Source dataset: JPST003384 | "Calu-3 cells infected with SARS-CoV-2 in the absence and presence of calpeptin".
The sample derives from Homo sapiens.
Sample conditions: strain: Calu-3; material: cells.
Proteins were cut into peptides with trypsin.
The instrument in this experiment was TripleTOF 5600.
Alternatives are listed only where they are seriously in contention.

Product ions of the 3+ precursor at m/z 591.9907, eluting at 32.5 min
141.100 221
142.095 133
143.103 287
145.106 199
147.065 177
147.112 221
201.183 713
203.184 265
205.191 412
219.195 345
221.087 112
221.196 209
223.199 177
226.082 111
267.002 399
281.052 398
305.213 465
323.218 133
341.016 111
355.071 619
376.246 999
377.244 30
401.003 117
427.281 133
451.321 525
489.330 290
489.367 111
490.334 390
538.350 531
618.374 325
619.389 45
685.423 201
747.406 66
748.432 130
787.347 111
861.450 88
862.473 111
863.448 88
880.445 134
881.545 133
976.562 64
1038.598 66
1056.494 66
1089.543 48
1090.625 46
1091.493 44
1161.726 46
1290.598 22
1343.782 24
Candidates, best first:
* (+304.21)-AIEENNNFSK(+304.21), 75%
* (+304.21)-ALEENNNFSK(+304.21), 20%
Observed mass: 1772.950 Da
Matched peaks for the first candidate: 305.21 is whole tag, 376.25 is b1, 451.32 is y1, 489.33 is b2, 538.35 is y2, 618.37 is b3, 685.42 is y3, 747.41 is b4, 861.45 is b5, 1089.54 is b7